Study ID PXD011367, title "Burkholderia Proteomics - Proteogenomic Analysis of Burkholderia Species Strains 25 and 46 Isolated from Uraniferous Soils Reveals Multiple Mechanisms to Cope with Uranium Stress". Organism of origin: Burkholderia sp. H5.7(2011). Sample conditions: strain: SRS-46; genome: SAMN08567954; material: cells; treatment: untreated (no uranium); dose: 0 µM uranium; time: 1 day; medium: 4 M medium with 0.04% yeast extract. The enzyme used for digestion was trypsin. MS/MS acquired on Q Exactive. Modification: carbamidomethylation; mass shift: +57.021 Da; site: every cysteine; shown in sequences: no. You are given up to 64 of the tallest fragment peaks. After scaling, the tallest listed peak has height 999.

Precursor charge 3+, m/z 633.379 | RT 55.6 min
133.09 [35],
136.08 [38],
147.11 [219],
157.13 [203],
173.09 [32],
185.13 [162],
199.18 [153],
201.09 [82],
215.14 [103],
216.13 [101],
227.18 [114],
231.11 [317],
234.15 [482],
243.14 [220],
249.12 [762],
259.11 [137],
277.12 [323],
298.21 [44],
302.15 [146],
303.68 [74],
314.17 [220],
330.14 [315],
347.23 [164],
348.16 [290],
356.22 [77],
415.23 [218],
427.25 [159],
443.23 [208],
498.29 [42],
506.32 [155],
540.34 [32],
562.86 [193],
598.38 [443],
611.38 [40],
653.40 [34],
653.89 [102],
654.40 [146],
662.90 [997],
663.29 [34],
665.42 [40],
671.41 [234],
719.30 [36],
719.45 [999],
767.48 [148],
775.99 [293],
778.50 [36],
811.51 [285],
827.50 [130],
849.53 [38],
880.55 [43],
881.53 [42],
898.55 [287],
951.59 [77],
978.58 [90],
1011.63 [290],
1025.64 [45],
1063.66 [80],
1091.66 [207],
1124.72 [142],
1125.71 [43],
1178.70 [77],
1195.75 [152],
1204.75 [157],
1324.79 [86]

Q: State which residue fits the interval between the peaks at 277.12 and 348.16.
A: The gap equals 71.04 and corresponds to alanine (A), which has a residue mass of 71.04.

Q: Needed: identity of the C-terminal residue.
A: Lysine (K).

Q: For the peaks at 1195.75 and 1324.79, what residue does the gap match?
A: The gap is 129.04, which matches glutamate (E), residue mass 129.04.

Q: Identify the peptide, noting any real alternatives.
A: EFALLEALLARPGAVLSK 99%

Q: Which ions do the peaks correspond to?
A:
y1: 147.11
int(AL-CO): 157.13
int(EA-CO): 173.09
int(AL): 185.13
int(LL-CO): 199.18
int(EA): 201.09
y4-NH3^2+: 215.14
y2-H2O: 216.13
int(LL): 227.18
y2: 234.15
int(LE): 243.14
a2: 249.12
b2-H2O: 259.11
b2: 277.12
int(ALL): 298.21
int(LEA): 314.17
b3-H2O: 330.14
y3: 347.23
b3: 348.16
int(LLE): 356.22
int(ALLE): 427.25
b4-H2O: 443.23
y10^2+: 506.32
y11^2+: 562.86
y12^2+: 598.38
y7-H2O: 653.40
y13-H2O^2+: 653.89
y13-H2O^2+ isotope: 654.40
y13^2+: 662.90
y7: 671.41
y14^2+: 719.45
y15-NH3^2+: 767.48
y15^2+: 775.99
y16^2+: 811.51
y9: 898.55
y10: 1011.63
y11: 1124.72
y12: 1195.75
y13: 1324.79

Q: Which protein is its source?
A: XRE family transcriptional regulator (VL15_01075, A0A0J5XG28, Burkholderia cepacia), residues 154 to 171; the same sequence is also encoded elsewhere (other genes: 9).

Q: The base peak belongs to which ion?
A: The signal at m/z 719.45 is annotated y14^2+: the last 14 residues (LEALLARPGAVLSK), charge 2+.

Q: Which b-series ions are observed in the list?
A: b2 and b3.

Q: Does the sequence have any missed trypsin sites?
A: Missed sites: 0.